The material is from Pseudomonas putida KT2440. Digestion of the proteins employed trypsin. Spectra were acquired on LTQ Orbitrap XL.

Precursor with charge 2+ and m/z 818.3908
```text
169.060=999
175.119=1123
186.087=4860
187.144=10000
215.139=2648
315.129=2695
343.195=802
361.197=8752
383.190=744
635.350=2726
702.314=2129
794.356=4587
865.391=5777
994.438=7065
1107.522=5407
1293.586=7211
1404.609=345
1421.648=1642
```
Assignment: TIQGEIEAGNFDWR
Reliability: confident, 98%
Calculated mass: 1634.7689 Da
Precursor mass error: -1.1 ppm
Bond coverage: 8 of 13
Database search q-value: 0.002
From protein: Argininosuccinate lyase (argH, P59618)
Neutral mass: 1634.767 Da
Annotated peaks: 175.119 y1 | 186.087 int(QG) | 187.144 a2 | 215.139 b2 | 315.129 int(QGE) | 343.195 b3 | 361.197 y2 | 383.190 b4-NH3 | 702.314 y12-H2O²⁺ | 794.356 y6 | 865.391 y7 | 994.438 y8 | 1107.522 y9 | 1293.586 y11 | 1404.609 y12-NH3 | 1421.648 y12